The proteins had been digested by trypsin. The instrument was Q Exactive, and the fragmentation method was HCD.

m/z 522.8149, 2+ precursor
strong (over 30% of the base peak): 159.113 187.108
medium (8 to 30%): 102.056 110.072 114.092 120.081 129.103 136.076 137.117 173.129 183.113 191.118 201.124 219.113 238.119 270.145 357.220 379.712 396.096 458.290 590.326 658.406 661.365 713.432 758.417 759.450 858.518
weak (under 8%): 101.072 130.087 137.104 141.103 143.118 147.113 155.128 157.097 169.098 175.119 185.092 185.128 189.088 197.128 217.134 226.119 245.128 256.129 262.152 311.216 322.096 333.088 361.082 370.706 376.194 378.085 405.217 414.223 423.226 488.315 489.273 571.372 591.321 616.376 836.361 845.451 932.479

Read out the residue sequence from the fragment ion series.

Taking the precursor at m/z 522.8149 with its charge of 2+, we get a neutral mass of 1043.615 Da.

For the y series, read from the C-terminus and start from water plus a proton (19.018):
y1 155.128: +136.110 = K(+8.01)
y? 311.216: +156.088 = possibly R, or G + V
y? 458.290: +147.074 = F
y? 571.372: +113.082 = L/I
y? 658.406: +87.034 = S
y? 759.450: +101.044 = T
y? 858.518: +99.068 = V
Step from the last y ion to MH+: 186.10 = possibly S + V

Partial sequence: [gap 186.10]VTSLF[gap 156.088]K[Label:13C(6)15N(2)]. Each L may be isoleucine.

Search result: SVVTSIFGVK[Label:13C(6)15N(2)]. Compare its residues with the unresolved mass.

- SV: calculated 186.100, observed 186.10
- GV: calculated 156.090, observed 156.088
Calculated mass 1043.611 Da; observed 1043.615 Da.

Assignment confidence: 99%
Assigned peaks:
| m/z | ion |
|---|---|
| 120.081 | Imm-F |
| 137.117 | y1-H2O+ |
| 155.128 | y1+ |
| 159.113 | a2+ |
| 169.098 | b2-H2O+ |
| 187.108 | b2+ |
| 311.216 | y3+ |
| 405.217 | int. SIFG |
| 458.290 | y4+ |
| 571.372 | y5+ |
| 658.406 | y6+ |
| 759.450 | y7+ |
| 858.518 | y8+ |